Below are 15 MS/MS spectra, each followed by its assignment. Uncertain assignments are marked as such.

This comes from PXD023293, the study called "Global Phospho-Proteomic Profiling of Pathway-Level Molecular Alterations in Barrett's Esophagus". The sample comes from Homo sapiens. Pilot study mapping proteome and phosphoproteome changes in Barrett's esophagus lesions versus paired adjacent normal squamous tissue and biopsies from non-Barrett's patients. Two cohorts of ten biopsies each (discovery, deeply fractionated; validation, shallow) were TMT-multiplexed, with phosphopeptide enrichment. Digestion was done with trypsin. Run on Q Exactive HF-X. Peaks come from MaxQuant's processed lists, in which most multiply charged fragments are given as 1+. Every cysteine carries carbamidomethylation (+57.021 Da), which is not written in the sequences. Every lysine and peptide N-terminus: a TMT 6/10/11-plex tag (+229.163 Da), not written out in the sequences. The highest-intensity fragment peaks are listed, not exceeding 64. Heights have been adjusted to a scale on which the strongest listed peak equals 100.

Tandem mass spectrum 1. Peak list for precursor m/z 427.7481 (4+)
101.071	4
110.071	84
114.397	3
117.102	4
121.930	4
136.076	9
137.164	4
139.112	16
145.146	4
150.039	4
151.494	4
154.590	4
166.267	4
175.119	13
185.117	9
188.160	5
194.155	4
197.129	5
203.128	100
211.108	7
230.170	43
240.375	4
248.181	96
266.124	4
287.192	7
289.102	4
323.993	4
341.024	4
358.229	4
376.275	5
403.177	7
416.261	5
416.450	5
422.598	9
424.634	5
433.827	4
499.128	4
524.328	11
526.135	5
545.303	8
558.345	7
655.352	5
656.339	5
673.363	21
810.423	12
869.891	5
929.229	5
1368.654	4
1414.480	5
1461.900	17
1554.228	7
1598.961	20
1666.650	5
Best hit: VQISQLHQEIQR
Chance of being right: 90%
Close rivals: -
Elemental formula: C71[13C]4H127N22[15N]O22 | Calculated mass: 1706.9631 Da | Intensity explained: 31% | Backbone bonds with an ion: 5 of 11 | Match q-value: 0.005 | Observed mass: 1706.963 Da
Fragment matches:
mz,ion
101.071,immonium Q
110.071,immonium H
175.119,y1
230.170,intact tag
416.261,y3
545.303,y4
655.352,y5-H2O
656.339,y5-NH3
673.363,y5
810.423,y6

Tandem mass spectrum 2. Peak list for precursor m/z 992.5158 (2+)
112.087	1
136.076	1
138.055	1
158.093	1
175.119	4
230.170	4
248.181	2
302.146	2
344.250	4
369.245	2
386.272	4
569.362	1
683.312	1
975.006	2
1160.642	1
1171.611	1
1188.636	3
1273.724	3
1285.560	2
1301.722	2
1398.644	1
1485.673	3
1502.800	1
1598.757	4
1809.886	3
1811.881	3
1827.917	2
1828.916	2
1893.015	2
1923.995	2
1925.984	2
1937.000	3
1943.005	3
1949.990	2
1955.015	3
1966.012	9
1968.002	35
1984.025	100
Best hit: RISIGGGSCAISGGYGSR
Chance of being right: 90%
Close rivals: -
Elemental formula: C79[13C]4H139N26[15N]O27S | Calculated mass: 1983.0159 Da | Intensity explained: 64% | Backbone bonds with an ion: 8 of 17 | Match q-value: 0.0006 | Observed mass: 1983.017 Da
Fragment matches:
mz,ion
112.087,immonium R-NH3
136.076,immonium Y
158.093,y1-NH3
175.119,y1
230.170,intact tag
302.146,y3-NH3
386.272,b1
569.362,b3-NH3
683.312,y7
1160.642,a10
1171.611,b10-NH3
1188.636,b10
1273.724,a11
1285.560,y14
1301.722,b11
1398.644,y15
1485.673,y16
1502.800,b14
1598.757,y17
1984.025,precursor

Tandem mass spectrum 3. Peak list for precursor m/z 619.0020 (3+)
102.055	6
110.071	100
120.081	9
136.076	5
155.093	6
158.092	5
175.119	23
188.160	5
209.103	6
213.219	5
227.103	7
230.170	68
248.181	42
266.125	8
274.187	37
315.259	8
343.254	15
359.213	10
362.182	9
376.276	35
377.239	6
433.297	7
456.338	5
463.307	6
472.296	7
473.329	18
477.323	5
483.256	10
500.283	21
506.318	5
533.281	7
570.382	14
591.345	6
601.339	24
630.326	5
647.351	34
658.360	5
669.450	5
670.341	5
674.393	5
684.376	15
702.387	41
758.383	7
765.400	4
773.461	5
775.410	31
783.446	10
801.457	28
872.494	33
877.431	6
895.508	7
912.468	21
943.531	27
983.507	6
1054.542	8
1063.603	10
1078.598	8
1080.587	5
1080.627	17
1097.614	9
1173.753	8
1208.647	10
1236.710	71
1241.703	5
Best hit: ELETVAAHQFPEVR
Chance of being right: 99%
Close rivals: -
Elemental formula: C80[13C]4H132N21[15N]O25 | Calculated mass: 1853.9839 Da | Intensity explained: 63% | Backbone bonds with an ion: 12 of 13 | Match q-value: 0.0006 | Observed mass: 1853.984 Da
Fragment matches:
mz,ion
102.055,immonium E
110.071,immonium H
120.081,immonium F
158.092,y1-NH3
175.119,y1
209.103,internal AH
227.103,internal PE
230.170,intact tag
266.125,internal HQ
274.187,y2
359.213,b1
472.296,b2
483.256,y4-NH3
500.283,y4
601.339,b3
630.326,y5-NH3
647.351,y5
674.393,a4
684.376,b4-H2O
702.387,b4
758.383,y6-NH3
773.461,a5
775.410,y6
783.446,b5-H2O
801.457,b5
872.494,b6
912.468,y7
943.531,b7
983.507,y8
1054.542,y9
1080.587,b8
1208.647,b9

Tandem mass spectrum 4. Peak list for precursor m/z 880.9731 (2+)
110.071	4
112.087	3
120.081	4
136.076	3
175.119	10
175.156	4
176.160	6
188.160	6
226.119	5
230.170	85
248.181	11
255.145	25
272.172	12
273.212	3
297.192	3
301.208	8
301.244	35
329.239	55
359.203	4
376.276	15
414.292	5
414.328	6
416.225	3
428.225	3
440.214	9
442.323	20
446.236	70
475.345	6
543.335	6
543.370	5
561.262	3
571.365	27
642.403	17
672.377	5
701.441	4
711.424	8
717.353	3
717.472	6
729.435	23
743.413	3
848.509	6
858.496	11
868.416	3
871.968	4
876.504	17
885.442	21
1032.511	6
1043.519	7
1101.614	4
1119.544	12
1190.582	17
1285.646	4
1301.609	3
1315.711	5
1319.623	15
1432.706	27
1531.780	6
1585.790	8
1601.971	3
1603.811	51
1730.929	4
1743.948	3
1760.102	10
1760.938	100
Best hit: VIEASFPAGVDSSPR
Chance of being right: 99%
Close rivals: -
Elemental formula: C75[13C]4H126N19[15N]O25 | Calculated mass: 1759.9308 Da | Intensity explained: 78% | Backbone bonds with an ion: 13 of 14 | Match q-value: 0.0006 | Observed mass: 1759.932 Da
Fragment matches:
mz,ion
112.087,immonium R-NH3
120.081,immonium F
175.119,y1
226.119,internal PAG
230.170,intact tag
255.145,y2-NH3
272.172,y2
301.244,a1
329.239,b1
359.203,y3
414.328,a2
428.225,y4-H2O
440.214,internal PAGVD
442.323,b2
446.236,y4
543.370,a3
561.262,y5
571.365,b3
642.403,b4
701.441,a5
711.424,b5-H2O
717.353,y7
729.435,b5
848.509,a6
858.496,b6-H2O
868.416,y9-NH3
871.968,precursor-H2O++
876.504,b6
885.442,y9
1032.511,y10
1101.614,b9
1119.544,y11
1190.582,y12
1301.609,y13-H2O
1315.711,b11
1319.623,y13
1432.706,y14
1760.938,precursor

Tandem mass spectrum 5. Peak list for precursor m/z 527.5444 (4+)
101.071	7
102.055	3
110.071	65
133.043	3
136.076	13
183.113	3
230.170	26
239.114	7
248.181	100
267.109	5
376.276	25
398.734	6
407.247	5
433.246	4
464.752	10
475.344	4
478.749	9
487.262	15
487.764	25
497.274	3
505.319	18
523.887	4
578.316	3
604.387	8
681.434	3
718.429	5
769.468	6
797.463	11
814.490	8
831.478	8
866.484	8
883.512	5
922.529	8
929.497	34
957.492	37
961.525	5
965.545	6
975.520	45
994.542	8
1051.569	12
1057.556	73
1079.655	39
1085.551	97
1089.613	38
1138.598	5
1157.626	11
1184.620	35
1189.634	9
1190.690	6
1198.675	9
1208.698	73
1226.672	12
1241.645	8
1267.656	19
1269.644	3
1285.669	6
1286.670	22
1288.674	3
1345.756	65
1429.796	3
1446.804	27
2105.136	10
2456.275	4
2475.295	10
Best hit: KQCVDHYNEVK
Chance of being right: 90%
Close rivals: -
Elemental formula: C84[13C]12H154N21[15N]3O26S | Calculated mass: 2106.1500 Da | Intensity explained: 19% | Backbone bonds with an ion: 6 of 10 | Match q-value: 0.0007 | Observed mass: 2106.148 Da
Fragment matches:
mz,ion
101.071,immonium Q
102.055,immonium E
110.071,immonium H
133.043,immonium C(cam)
136.076,immonium Y
230.170,intact tag
376.276,y1
475.344,y2
604.387,y3
718.429,y4
1089.613,b5
1198.675,a6
1226.672,b6

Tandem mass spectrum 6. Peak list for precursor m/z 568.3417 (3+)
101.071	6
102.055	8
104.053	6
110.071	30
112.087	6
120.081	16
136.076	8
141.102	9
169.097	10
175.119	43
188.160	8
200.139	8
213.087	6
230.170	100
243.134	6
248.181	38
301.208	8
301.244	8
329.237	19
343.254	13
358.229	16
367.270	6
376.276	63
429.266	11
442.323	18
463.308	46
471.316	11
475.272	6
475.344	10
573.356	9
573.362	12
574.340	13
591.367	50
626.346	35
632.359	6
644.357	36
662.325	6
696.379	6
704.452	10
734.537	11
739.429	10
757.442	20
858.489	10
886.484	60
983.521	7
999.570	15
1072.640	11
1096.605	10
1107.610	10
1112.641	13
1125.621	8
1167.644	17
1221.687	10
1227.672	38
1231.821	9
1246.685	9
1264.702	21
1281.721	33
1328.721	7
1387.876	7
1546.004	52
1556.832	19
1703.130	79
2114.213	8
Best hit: AQQSLELIQSK
Chance of being right: 99%
Close rivals: -
Elemental formula: C69[13C]8H133N17[15N]2O23 | Calculated mass: 1702.0031 Da | Intensity explained: 42% | Backbone bonds with an ion: 9 of 10 | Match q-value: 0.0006 | Observed mass: 1702.003 Da
Fragment matches:
mz,ion
101.071,immonium Q
102.055,immonium E
230.170,intact tag
301.208,b1
376.276,y1
429.266,b2
463.308,y2
573.356,y3-H2O
574.340,y3-NH3
591.367,y3
626.346,b4-H2O
644.357,b4
704.452,y4
739.429,b5-H2O
757.442,b5
858.489,a6
886.484,b6
999.570,b7

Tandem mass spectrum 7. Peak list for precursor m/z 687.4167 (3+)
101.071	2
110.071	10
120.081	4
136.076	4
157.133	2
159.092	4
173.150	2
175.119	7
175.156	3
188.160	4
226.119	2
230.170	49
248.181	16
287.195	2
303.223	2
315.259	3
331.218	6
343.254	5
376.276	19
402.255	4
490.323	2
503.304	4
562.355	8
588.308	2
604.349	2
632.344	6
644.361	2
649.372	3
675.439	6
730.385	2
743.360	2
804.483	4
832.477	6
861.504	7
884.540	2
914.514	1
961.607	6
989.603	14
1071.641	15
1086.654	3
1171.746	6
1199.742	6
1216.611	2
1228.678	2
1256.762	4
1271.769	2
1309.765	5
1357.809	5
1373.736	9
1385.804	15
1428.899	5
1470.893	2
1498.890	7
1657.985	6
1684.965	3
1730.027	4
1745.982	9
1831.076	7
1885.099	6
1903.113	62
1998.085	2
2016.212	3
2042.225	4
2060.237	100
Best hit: TATEKPLGELWK
Chance of being right: 99%
Close rivals: -
Elemental formula: C87[13C]12H161N18[15N]3O25 | Calculated mass: 2059.2286 Da | Intensity explained: 61% | Backbone bonds with an ion: 11 of 11 | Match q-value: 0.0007 | Observed mass: 2059.228 Da
Fragment matches:
mz,ion
159.092,immonium W
230.170,intact tag
303.223,a1
331.218,b1
376.276,y1
402.255,b2
503.304,b3
562.355,y2
604.349,a4
632.344,b4
675.439,y3
804.483,y4
861.504,y5
961.607,a5
989.603,b5
1071.641,y7
1086.654,b6
1171.746,a7
1199.742,b7
1256.762,b8
1357.809,a9
1385.804,b9
1428.899,y8
1470.893,a10
1498.890,b10
1684.965,b11
1730.027,y11
2060.237,precursor

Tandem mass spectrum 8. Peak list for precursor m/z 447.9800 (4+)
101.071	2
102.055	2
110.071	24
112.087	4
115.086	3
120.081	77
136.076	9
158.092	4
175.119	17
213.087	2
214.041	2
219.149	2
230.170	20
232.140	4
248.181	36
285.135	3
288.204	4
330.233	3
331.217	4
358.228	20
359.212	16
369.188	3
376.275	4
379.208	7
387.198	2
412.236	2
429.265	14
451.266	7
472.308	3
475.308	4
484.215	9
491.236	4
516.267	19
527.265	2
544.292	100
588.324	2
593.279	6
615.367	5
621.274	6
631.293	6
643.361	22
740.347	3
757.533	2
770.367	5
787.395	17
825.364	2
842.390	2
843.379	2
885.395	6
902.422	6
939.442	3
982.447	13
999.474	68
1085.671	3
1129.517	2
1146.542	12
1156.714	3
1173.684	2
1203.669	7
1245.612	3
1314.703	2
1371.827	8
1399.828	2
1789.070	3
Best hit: QADVFPDRDHFGR
Chance of being right: 99%
Close rivals: -
Elemental formula: C76[13C]4H118N23[15N]O23 | Calculated mass: 1787.8906 Da | Intensity explained: 77% | Backbone bonds with an ion: 12 of 12 | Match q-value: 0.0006 | Observed mass: 1787.891 Da
Fragment matches:
mz,ion
101.071,immonium Q
110.071,immonium H
112.087,immonium R-NH3
120.081,immonium F
158.092,y1-NH3
175.119,y1
213.087,internal PD
230.170,intact tag
232.140,y2
285.135,internal HF
330.233,a1
358.228,b1
369.188,internal PDR
379.208,y3
412.236,b2-NH3
429.265,b2
484.215,internal PDRD
491.236,y8-H2O++
516.267,y4
527.265,b3-NH3
544.292,b3
615.367,a4
621.274,internal PDRDH
631.293,y5
643.361,b4
770.367,y6-NH3
787.395,y6
885.395,y7-NH3
902.422,y7
982.447,y8-NH3
999.474,y8
1129.517,y9-NH3
1146.542,y9
1245.612,y10

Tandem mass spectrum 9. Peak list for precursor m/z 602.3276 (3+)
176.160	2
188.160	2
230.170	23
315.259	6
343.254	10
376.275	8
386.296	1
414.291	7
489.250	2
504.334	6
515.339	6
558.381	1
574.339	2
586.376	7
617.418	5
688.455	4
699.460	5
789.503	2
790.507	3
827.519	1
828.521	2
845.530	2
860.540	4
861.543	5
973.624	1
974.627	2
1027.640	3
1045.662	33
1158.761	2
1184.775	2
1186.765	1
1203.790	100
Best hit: ALEEANTDLENK
Chance of being right: 60%
Close rivals: another sequence or form (40%)
Observed mass: 1803.961 Da
Fragment matches:
mz,ion
230.170,intact tag
376.275,y1
386.296,a2
414.291,b2
515.339,a3

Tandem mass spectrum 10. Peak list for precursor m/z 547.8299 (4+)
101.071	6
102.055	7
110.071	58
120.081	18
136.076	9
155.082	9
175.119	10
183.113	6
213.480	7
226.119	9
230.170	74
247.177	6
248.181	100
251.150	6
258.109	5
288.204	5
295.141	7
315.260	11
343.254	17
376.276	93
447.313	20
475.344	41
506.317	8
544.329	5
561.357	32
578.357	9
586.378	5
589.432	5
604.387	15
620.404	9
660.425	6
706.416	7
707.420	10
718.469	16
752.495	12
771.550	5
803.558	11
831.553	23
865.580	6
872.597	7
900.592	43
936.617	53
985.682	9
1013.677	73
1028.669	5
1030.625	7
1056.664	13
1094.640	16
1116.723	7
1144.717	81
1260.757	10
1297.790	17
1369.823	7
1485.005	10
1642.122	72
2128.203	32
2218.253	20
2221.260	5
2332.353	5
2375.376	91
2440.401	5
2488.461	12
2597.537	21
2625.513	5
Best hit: KIAELMPGASGAEVK
Chance of being right: 90%
Close rivals: IKAELMPGASGAEVK (10%)
The peaks leave doubt about the order of one residue pair.
Elemental formula: C89[13C]12H173N20[15N]3O27S | Calculated mass: 2187.2906 Da | Intensity explained: 36% | Backbone bonds with an ion: 8 of 14 | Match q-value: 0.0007 | Observed mass: 2187.290 Da
Fragment matches (best match):
mz,ion
102.055,immonium E
226.119,internal PGA
230.170,intact tag
258.109,internal GAE
376.276,y1
475.344,y2
586.378,y3-H2O
604.387,y3
771.550,b3
872.597,a4
900.592,b4
985.682,a5
1013.677,b5
1116.723,a6
1144.717,b6
1369.823,b9

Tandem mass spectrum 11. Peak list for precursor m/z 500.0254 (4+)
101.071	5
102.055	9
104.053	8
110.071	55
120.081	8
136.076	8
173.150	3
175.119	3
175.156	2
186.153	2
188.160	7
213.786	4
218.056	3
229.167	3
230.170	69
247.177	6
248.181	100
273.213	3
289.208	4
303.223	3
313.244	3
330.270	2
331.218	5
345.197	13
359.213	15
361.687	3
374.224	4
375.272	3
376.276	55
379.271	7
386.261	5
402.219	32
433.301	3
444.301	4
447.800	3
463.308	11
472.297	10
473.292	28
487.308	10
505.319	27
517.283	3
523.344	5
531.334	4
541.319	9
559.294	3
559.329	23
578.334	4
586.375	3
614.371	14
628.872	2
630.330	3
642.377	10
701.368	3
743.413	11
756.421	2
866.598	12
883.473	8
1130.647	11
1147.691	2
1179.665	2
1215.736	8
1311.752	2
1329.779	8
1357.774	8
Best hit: EISMQKEDDSK
Chance of being right: 99%
Close rivals: -
Elemental formula: C76[13C]12H148N17[15N]3O29S | Calculated mass: 1996.0755 Da | Intensity explained: 33% | Backbone bonds with an ion: 7 of 10 | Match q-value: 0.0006 | Observed mass: 1996.072 Da
Fragment matches:
mz,ion
101.071,immonium Q
102.055,immonium E
104.053,immonium M
230.170,intact tag
331.218,a1
359.213,b1
376.276,y1
444.301,a2
463.308,y2
472.297,b2
531.334,a3
541.319,b3-H2O
559.329,b3
578.334,y3
1179.665,y6

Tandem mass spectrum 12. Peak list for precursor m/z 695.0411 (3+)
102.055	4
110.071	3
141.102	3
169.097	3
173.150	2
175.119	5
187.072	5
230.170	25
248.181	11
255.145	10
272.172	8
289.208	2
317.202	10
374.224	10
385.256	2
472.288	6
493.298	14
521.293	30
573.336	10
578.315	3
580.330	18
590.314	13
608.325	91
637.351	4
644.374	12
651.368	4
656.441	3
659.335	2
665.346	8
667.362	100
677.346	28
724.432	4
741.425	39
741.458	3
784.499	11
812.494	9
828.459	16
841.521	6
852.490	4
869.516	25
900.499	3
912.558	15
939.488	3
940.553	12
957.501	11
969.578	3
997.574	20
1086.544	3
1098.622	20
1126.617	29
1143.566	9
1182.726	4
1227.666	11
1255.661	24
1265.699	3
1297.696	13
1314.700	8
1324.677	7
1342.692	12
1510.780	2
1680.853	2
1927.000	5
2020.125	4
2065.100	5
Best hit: RGLGAGAGAGEESPATSLPR
Chance of being right: 99%
Close rivals: -
Elemental formula: C84[13C]4H148N27[15N]O30 | Calculated mass: 2082.1021 Da | Intensity explained: 49% | Backbone bonds with an ion: 14 of 19 | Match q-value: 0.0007 | Observed mass: 2082.101 Da
Fragment matches:
mz,ion
102.055,immonium E
175.119,y1
230.170,intact tag
255.145,y2-NH3
272.172,y2
385.256,y3
472.288,y4
573.336,y5
644.374,y6
724.432,b6-NH3
741.425,y7
741.458,b6
784.499,a7
812.494,b7
828.459,y8
841.521,a8
852.490,b8-NH3
869.516,b8
912.558,a9
939.488,y9-H2O
940.553,b9
957.501,y9
969.578,a10
997.574,b10
1086.544,y10
1098.622,a11
1126.617,b11
1143.566,y11
1227.666,a12
1255.661,b12
1314.700,a13
1324.677,b13-H2O
1342.692,b13
1510.780,b15
1680.853,b17-H2O

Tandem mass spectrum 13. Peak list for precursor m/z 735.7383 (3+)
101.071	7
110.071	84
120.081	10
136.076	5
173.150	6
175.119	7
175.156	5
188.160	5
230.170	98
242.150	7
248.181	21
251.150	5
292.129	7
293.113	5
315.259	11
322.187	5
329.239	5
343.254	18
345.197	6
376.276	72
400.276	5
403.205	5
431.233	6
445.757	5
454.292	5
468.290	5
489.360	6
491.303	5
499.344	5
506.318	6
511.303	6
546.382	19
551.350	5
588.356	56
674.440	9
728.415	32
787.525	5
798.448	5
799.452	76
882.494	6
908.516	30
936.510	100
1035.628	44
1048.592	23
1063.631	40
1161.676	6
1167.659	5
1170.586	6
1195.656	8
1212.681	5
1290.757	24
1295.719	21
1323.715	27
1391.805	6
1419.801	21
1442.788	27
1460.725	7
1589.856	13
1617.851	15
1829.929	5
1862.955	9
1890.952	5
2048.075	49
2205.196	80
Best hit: LYGKDCQFFPDK
Chance of being right: 99%
Close rivals: -
Elemental formula: C94[13C]12H160N19[15N]3O26S | Calculated mass: 2204.1908 Da | Intensity explained: 43% | Backbone bonds with an ion: 8 of 11 | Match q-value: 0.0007 | Observed mass: 2204.193 Da
Fragment matches:
mz,ion
101.071,immonium Q
120.081,immonium F
136.076,immonium Y
230.170,intact tag
315.259,a1
343.254,b1
376.276,y1
491.303,y2
506.318,b2
588.356,y3
882.494,y5
1035.628,b5
1167.659,a6
1170.586,y7
1195.656,b6
1295.719,a7
1323.715,b7
1589.856,a9
1617.851,b9
1829.929,b11
1862.955,y11
2205.196,precursor

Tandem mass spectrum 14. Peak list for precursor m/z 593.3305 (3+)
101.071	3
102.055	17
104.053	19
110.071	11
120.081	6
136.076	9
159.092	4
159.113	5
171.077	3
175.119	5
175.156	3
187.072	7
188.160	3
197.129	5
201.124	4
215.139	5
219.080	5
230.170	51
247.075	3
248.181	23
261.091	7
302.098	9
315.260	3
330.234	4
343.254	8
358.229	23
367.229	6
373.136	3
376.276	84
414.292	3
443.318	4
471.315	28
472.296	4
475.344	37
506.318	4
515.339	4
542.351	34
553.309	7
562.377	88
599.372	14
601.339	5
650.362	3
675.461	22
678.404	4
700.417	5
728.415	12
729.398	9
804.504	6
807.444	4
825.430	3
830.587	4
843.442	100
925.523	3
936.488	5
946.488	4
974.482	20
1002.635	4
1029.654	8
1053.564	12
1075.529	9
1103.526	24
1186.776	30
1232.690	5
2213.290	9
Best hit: QLAGEDMEISVK
Chance of being right: 99%
Close rivals: -
Elemental formula: C71[13C]8H134N16[15N]2O25S | Calculated mass: 1776.9697 Da | Intensity explained: 74% | Backbone bonds with an ion: 11 of 11 | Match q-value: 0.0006 | Observed mass: 1776.970 Da
Fragment matches:
mz,ion
101.071,immonium Q
102.055,immonium E
104.053,immonium M
187.072,internal GE
201.124,internal IS
219.080,internal DM-CO
230.170,intact tag
247.075,internal DM
261.091,internal ME
302.098,internal GED
330.234,a1
358.229,b1
373.136,internal AGED
376.276,y1
443.318,a2
471.315,b2
475.344,y2
542.351,b3
562.377,y3
599.372,b4
675.461,y4
700.417,a5
728.415,b5
804.504,y5
825.430,b6-H2O
843.442,b6
946.488,a7
974.482,b7
1075.529,a8
1103.526,b8

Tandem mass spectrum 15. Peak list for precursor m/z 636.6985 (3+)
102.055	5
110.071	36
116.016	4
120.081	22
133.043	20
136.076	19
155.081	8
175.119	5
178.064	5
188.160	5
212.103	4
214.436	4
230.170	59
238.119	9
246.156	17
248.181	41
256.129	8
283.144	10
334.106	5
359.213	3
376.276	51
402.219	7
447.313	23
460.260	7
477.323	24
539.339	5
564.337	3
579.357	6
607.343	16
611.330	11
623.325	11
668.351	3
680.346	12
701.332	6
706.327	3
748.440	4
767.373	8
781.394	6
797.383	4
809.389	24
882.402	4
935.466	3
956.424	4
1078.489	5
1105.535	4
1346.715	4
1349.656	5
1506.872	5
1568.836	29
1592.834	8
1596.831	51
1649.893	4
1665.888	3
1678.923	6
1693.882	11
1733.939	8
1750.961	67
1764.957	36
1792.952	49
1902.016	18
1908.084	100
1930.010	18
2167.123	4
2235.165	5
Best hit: GDCLQKGESVK
Chance of being right: 90%
Close rivals: -
Elemental formula: C73[13C]12H145N18[15N]3O25S | Calculated mass: 1907.0755 Da | Intensity explained: 26% | Backbone bonds with an ion: 4 of 10 | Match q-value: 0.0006 | Observed mass: 1907.074 Da
Fragment matches:
mz,ion
102.055,immonium E
133.043,immonium C(cam)
230.170,intact tag
376.276,y1
402.219,b2
748.440,y5
1346.715,b8
1506.872,y9
1908.084,precursor